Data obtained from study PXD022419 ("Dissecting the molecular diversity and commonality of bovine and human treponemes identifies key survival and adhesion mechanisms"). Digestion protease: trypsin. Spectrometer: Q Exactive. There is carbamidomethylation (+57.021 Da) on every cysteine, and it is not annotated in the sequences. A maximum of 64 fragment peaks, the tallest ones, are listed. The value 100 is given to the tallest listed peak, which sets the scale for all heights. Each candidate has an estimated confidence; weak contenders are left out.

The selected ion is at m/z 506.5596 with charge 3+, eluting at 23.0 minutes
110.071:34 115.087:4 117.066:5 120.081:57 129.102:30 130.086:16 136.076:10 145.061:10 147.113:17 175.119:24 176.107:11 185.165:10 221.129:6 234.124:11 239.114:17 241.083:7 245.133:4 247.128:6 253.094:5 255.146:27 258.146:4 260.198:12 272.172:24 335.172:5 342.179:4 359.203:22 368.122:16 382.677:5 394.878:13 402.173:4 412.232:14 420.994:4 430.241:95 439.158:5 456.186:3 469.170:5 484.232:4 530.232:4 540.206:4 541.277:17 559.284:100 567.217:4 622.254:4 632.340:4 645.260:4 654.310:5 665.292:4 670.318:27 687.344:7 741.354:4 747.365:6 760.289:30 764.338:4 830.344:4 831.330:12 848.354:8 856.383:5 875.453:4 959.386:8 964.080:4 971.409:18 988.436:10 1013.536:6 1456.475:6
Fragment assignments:
mz,ion
175.119,y1 +R
272.172,y2 +P
359.203,y3 +S
430.241,y4 +A
559.284,y5 +E
687.344,y6 +Q
988.436,y9 +N[+0.9840]DA
145.061,b2 +SG
530.232,b5 +FTH
645.260,b6 +N[+0.9840]
760.289,b7 +D
831.330,b8 +A
959.386,b9 +Q
255.146,y2-NH3
342.179,y3-NH3
412.232,y4-H2O
541.277,y5-H2O
670.318,y6-NH3
335.172,y6-H2O++
741.354,y7-NH3
856.383,y8-NH3
971.409,y9-NH3
117.066,a2
239.114,TH internal
253.094,HN[+0.9840] internal
368.122,HN[+0.9840]D internal
439.158,HN[+0.9840]DA internal
469.170,THN[+0.9840]D internal
110.071,Imm-H
120.081,Imm-F
Putative peptide: SGFTHN[+0.9840]DAQEASPR
Est. probability: 98%
Other candidates: none
Mods: deamidation on N6
Precursor mass error: +1.8 ppm
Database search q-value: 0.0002
Precursor neutral mass: 1516.657 Da
Order not fixed by the main ion series: S1-G2, F3-H5